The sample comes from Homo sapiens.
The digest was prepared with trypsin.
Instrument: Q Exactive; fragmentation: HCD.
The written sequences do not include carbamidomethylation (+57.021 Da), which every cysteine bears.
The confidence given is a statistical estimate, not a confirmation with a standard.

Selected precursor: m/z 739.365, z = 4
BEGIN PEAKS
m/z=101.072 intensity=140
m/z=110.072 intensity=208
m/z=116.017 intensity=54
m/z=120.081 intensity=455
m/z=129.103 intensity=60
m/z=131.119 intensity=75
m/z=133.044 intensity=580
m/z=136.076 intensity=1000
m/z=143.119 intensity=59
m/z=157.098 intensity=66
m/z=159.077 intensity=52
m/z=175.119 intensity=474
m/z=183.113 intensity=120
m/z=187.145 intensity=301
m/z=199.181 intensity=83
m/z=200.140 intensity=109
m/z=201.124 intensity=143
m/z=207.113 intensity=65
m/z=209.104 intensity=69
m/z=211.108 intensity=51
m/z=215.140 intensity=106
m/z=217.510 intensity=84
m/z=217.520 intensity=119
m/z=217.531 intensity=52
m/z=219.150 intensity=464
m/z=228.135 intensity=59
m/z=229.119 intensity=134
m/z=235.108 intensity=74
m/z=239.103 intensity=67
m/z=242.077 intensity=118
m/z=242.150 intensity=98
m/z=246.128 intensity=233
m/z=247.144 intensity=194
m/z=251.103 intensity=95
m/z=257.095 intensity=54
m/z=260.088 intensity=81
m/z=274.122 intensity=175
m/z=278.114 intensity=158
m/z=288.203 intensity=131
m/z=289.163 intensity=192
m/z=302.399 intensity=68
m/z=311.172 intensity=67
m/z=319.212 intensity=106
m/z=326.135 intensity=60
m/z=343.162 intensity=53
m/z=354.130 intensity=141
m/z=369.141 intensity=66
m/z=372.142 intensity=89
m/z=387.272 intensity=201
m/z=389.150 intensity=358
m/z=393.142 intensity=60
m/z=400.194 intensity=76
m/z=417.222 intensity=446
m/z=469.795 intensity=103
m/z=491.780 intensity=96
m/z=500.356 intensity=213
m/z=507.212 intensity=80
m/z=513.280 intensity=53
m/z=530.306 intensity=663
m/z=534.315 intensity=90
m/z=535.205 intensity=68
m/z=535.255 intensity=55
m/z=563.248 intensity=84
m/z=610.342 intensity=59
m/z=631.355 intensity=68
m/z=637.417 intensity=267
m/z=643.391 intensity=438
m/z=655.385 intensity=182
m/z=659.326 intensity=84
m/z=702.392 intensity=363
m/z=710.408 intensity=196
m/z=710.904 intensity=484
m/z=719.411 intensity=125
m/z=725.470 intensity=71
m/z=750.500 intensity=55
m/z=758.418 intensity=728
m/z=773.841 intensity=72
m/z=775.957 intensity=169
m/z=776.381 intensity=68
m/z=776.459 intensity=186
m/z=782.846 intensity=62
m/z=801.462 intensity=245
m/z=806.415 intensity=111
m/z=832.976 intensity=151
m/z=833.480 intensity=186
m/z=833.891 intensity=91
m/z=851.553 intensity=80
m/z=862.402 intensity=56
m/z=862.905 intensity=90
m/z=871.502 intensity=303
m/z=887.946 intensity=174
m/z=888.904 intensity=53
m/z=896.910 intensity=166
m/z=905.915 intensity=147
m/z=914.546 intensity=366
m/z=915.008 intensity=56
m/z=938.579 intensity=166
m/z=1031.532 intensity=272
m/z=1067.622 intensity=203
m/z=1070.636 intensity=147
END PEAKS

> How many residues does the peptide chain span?
24 amino acid residues.

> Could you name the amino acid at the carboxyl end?
R, that is, arginine.

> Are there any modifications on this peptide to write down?
Yes. On the peptide: a diglycine remnant of ubiquitin on K4 and oxidation on M5.

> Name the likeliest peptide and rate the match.
  FVSK[GG]M[Oxidation]FHPNVYADGSICLDILQNR 99%

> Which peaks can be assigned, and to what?
136.076 [imm(Y)], 758.418 [y(6)], 530.306 [y(4)], 133.044 [imm(C(cam))], 175.119 [y(1)], 219.150 [a(2)], 120.081 [imm(F)], 417.222 [y(3)], 643.391 [y(5)], 389.150 [internal CLD], 871.502 [y(7)], 1031.532 [y(8)], 110.072 [imm(H)], 247.144 [b(2)], 289.163 [y(2)], 896.910 [b(15)-H2O^2+], 905.915 [b(15)^2+], 101.072 [imm(Q)], 242.077 [internal DGS-H2O], 833.891 [b(13)^2+], 862.905 [b(14)^2+ M+1], 659.326 [b(10)^2+], 260.088 [internal DGS], 400.194 [y(3)-NH3], 776.381 [b(12)^2+], 311.172 [internal PNV], 862.402 [b(14)^2+], 513.280 [y(4)-NH3]